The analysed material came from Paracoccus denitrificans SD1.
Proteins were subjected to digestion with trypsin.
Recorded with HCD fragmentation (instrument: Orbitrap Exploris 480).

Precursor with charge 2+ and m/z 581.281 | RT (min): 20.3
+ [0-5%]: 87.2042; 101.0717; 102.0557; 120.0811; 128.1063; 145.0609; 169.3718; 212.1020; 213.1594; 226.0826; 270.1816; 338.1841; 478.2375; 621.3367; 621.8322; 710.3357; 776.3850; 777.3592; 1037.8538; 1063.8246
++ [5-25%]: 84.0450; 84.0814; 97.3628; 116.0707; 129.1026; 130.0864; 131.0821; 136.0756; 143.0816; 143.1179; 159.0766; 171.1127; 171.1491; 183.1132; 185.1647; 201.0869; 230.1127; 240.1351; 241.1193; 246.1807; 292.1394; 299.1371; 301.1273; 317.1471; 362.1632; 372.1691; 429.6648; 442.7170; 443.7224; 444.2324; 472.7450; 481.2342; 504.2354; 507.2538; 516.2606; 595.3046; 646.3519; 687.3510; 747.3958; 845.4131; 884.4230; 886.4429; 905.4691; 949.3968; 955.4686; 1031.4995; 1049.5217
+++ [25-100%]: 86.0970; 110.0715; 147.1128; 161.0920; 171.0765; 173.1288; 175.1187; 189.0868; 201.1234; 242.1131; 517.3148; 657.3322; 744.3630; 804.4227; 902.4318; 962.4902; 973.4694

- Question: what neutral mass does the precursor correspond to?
  (m/z − 1.00728) × 2 = 1160.547 Da.

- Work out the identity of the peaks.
  136.0756 (Imm-Y), 161.0920 (a2), 171.0765 (b2-H2O), 175.1187 (y1), 189.0868 (b2), 212.1020 (internal AGT-H2O), 230.1127 (internal AGT), 242.1131 (b3-H2O), 299.1371 (b4-H2O), 317.1471 (b4), 338.1841 (y2), 442.7170 (y8-H2O++), 478.2375 (y9-H2O++), 657.3322 (y5), 744.3630 (y6), 845.4131 (y7), 884.4230 (y8-H2O), 902.4318 (y8), 955.4686 (y9-H2O), 973.4694 (y9)

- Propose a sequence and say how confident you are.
  TSAGTSGYVYR (prob. 99%)
Another precursor seems to contribute: LSGTGTEGATLR [z=2] - 201.1234 (b2), 646.3519 (y6), 747.3958 (y7), 804.4227 (y8), 905.4691 (y9), 962.4902 (y10), 1049.5217 (y11)